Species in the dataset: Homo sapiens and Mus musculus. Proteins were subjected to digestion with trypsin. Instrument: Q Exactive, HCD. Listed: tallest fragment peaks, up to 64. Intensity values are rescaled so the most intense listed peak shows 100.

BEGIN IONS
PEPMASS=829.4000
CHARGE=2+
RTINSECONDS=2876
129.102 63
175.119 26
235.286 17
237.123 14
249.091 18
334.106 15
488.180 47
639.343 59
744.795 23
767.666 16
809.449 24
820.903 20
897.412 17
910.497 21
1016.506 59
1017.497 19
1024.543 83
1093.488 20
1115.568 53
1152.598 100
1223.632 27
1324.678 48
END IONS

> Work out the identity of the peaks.
1152.598 → y10
1024.543 → y9
639.343 → y5
1324.678 → y12
488.180 → b5-H2O
1223.632 → y11
175.119 → y1
809.449 → y7
910.497 → y8
249.091 → internal M[+15.9949]T
334.106 → b3

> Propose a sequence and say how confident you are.
DAM[+15.9949]TAQNTGISTLYR, 0.99

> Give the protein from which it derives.
Catenin delta-2 (CTNND2, Q9UQB3, Homo sapiens), residues 1111 to 1125.

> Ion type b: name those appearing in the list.
b3.